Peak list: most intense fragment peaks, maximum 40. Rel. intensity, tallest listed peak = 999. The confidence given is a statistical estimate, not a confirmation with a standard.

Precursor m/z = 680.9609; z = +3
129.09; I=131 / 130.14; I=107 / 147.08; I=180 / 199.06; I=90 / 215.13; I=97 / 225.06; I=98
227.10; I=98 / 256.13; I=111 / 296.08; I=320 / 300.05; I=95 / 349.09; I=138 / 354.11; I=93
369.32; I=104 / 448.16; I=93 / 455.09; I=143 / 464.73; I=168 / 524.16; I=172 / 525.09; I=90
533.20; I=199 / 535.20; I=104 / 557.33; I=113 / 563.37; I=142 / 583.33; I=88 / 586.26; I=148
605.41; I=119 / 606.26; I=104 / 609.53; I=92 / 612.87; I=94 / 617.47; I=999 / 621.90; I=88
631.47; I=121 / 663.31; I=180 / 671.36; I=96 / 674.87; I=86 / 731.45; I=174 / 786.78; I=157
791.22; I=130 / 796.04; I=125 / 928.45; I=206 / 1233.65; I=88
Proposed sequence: ADS[Phospho]PELDPAHHQSQVSDK - 99%
Mods: phosphorylation on S3 | Precursor mass error: +1.1 ppm | Bond coverage: 11 of 17 | Protein match: Cell division cycle-associated protein 2 (Cdca2, Q14B71) | Precursor neutral mass: 2039.861 Da
Peak labels:
* 129.09 = y1-H2O
* 147.08 = y1
* 256.13 = b3-H3PO4
* 349.09 = y3
* 354.11 = b3
* 448.16 = y4
* 464.73 = y8^2+
* 533.20 = y9^2+
* 557.33 = b10^2+
* 563.37 = y15^3+
* 617.47 = y11^2+
* 663.31 = y6
* 674.87 = y12^2+
* 731.45 = y13^2+
* 791.22 = y7 or b7-NH3
* 796.04 = y14^2+
* 928.45 = y8
* 1233.65 = y11

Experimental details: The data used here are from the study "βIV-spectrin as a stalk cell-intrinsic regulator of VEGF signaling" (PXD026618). The origin of the sample is Mus musculus. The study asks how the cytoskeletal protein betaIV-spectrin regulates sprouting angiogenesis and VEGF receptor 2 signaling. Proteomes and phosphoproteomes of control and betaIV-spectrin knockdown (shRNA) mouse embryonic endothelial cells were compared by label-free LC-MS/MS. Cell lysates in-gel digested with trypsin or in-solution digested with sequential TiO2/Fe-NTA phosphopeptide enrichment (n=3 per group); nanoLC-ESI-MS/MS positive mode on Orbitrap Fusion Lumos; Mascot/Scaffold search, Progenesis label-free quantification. Experimental condition: material: endothelial cells; extract: phosphopeptide enrichment, Fe-NTA. Instrument: Orbitrap Fusion Lumos. Expect fragment mass errors of up to 0.5 m/z.